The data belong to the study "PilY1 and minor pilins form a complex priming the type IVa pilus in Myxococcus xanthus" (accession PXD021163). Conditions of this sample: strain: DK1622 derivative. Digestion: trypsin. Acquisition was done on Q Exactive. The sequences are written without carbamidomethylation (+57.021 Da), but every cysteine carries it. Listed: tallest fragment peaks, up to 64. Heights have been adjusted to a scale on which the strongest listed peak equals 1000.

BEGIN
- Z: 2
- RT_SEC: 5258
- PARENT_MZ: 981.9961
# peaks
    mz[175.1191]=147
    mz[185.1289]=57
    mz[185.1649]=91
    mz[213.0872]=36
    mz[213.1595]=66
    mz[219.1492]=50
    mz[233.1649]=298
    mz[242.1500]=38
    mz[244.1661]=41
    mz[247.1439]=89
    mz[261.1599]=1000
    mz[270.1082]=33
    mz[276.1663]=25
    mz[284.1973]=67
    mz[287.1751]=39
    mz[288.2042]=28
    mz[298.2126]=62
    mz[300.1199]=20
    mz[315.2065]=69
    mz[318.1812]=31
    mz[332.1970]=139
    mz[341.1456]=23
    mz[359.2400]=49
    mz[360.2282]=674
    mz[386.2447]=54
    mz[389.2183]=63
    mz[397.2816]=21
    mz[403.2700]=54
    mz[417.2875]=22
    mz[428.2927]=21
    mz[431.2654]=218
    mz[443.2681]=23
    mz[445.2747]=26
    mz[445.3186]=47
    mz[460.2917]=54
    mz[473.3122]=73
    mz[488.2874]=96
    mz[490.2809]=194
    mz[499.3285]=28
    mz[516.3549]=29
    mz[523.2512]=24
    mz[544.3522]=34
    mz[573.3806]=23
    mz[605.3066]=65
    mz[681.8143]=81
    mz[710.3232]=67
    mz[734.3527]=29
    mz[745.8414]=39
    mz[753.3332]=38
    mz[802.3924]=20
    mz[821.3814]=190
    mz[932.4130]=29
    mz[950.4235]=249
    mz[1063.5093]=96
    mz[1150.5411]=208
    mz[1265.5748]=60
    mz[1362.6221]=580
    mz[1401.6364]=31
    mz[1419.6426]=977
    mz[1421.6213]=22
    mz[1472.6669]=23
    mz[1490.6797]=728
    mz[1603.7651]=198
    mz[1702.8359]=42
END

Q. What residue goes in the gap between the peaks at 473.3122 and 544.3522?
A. Difference 71.0400, in line with alanine (A) (residue mass 71.0371).

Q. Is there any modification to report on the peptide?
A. No, there is none to report.

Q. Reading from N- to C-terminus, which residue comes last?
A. Arginine, R.

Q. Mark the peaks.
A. 175.1191 is y1+ +R, 288.2042 is y2+ +L, 359.2400 is y3+ +A, 490.2809 is y4+ +M, 605.3066 is y5+ +D, 734.3527 is y6+ +E, 821.3814 is y7+ +S, 950.4235 is y8+ +E, 1063.5093 is y9+ +I, 1150.5411 is y10+ +S, 1265.5748 is y11+ +D, 1362.6221 is y12+ +P, 681.8143 is y12++, 1419.6426 is y13+ +G, 710.3232 is y13++, 1490.6797 is y14+ +A, 745.8414 is y14++, 1603.7651 is y15+ +I, 802.3924 is y15++, 1702.8359 is y16+ +V, 261.1599 is b2+ +LF, 360.2282 is b3+ +V, 473.3122 is b4+ +I, 544.3522 is b5+ +A, 932.4130 is y8-H2O+, 523.2512 is y9-H2O++, 1401.6364 is y13-H2O+, 1472.6669 is y14-H2O+, 233.1649 is a2+, 445.3186 is a4+, 516.3549 is a5+, 185.1289 is int(IA), 185.1649 is int(VI-CO), 213.0872 is int(PD), 213.1595 is int(VI), 219.1492 is int(FV-CO), 242.1500 is int(IAG), 247.1439 is int(FV), 270.1082 is int(GPD), 284.1973 is int(VIA), 300.1199 is int(PDS), 341.1456 is int(AGPD), 431.2654 is int(FVIA)

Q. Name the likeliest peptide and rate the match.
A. LFVIAGPDSIESEDMALR
Confidence: firm
Other possibilities: -

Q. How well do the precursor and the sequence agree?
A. Against the calculated m/z of 981.9957, the error is +0.4 ppm.

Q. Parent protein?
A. 3-deoxy-8-phosphooctulonate synthase (kdsA, Q1DDB8), residues 20 to 37.